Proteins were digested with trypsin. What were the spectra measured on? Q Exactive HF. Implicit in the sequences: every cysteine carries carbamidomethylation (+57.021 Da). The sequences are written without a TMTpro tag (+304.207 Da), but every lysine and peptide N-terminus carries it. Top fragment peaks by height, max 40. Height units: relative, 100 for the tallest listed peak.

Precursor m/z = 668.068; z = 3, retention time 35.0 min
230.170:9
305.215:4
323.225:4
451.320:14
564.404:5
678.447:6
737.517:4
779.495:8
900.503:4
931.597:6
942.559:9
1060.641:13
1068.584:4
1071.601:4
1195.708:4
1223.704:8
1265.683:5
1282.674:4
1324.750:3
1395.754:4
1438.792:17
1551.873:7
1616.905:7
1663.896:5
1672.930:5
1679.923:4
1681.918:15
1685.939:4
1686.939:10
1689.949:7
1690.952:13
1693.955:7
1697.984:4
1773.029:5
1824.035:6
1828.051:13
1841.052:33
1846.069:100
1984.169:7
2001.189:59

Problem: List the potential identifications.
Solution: KGHEYTNIK, secure

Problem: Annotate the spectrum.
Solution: 305.215 -> whole tag, 451.320 -> y1, 564.404 -> y2, 678.447 -> y3, 737.517 -> b1, 779.495 -> y4, 931.597 -> b3, 942.559 -> y5, 1060.641 -> b4, 1071.601 -> y6, 1195.708 -> a5, 1223.704 -> b5, 1265.683 -> y8, 1324.750 -> b6, 1438.792 -> b7, 1551.873 -> b8

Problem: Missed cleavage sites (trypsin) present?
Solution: 1 missed, following K1.

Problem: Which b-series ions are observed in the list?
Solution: b1, b3, b4, b5, b6, b7 and b8.